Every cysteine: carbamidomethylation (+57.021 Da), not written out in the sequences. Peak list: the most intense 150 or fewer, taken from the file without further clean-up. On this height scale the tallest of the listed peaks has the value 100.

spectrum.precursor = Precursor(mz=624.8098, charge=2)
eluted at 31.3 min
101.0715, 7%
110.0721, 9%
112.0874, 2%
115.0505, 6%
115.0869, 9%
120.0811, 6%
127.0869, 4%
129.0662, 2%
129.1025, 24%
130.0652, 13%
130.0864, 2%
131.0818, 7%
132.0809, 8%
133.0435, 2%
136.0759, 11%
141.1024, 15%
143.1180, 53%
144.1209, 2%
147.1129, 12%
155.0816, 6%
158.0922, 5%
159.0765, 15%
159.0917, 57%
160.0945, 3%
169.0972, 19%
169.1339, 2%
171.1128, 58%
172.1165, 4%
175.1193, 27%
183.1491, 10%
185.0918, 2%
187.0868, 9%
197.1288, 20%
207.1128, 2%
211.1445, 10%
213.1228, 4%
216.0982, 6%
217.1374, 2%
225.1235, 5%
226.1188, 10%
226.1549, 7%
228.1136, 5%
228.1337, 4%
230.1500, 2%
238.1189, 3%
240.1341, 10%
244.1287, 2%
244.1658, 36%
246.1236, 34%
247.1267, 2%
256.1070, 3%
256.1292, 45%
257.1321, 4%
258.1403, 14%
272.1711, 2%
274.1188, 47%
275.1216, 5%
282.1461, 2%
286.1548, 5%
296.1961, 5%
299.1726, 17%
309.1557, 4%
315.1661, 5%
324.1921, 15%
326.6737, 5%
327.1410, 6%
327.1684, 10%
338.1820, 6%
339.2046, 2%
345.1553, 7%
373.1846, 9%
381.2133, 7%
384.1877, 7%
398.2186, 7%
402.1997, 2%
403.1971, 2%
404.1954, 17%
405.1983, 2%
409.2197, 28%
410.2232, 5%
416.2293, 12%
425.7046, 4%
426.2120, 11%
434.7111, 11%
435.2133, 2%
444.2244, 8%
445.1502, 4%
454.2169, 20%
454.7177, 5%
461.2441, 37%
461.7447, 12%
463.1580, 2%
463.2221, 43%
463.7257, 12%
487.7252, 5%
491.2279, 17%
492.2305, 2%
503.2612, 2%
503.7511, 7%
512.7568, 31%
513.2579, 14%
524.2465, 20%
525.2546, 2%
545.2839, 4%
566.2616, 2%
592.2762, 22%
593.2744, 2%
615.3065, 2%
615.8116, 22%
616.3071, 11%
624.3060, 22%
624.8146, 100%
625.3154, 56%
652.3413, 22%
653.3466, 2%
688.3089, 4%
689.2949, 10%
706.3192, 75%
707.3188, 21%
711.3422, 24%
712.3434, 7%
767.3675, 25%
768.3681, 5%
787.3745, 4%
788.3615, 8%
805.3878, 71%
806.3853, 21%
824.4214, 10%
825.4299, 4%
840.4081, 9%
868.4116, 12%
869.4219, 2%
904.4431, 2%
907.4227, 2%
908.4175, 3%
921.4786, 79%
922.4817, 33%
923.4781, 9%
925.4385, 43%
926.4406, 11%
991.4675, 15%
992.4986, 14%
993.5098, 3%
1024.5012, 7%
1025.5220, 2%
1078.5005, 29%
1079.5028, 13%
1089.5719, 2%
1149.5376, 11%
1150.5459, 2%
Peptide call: VASWVNTSCPK [90%]
Molecular formula: C54H85N15O17S | Calculated mass: 1247.5969 Da | Matched intensity: 34% | From protein: Leucine--tRNA ligase (leuS, Q1D366) | Residues: 483-493
Fragment ions: 129.1025: y1-H2O, 130.0864: y1-NH3, 133.0435: imm(C(cam)), 143.1180: a2, 144.1209: a2+i, 147.1129: y1, 159.0917: imm(W), 160.0945: imm(W)+i, 171.1128: b2, 172.1165: b2+i, 226.1549: y2-H2O, 230.1500: a3, 240.1341: b3-H2O, 244.1658: y2, 315.1661: VNT internal, 345.1553: ASW internal, 373.1846: SWV internal, 402.1997: VNTS internal, 403.1971: y7²⁺, 404.1954: y3, 405.1983: y3+i, 416.2293: a4, 426.2120: b4-H2O, 444.2244: b4, 463.1580: NTSC internal, 487.7252: y8-NH3²⁺, 491.2279: y4, 492.2305: y4+i, 566.2616: y10-H2O²⁺, 592.2762: y5, 593.2744: y5+i, 688.3089: y6-H2O, 689.2949: y6-NH3, 706.3192: y6, 707.3188: y6+i, 787.3745: y7-H2O, 788.3615: y7-NH3, 805.3878: y7, 806.3853: y7+i, 991.4675: y8, 1078.5005: y9, 1079.5028: y9+i, 1149.5376: y10, 1150.5459: y10+i
Probable second peptide in the scan: TGPAPLSYGQTR/2 at m/z 624.32, with 159.0765: b2, 175.1193: y1, 256.1292: b3, 327.1684: b4, 461.2441: y4, 624.3060: y5, 711.3422: y6, 824.4214: y7, 921.4786: y8, 1089.5719: y10

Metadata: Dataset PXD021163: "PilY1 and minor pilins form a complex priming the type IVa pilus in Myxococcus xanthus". Taxon: Myxococcus xanthus DK 1622. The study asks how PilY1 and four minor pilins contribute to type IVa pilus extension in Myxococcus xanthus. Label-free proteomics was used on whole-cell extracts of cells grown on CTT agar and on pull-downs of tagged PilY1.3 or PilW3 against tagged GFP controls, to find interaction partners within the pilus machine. Sample details: strain: DK1622 derivative. Proteins were proteolysed with trypsin. Data were collected on Q Exactive.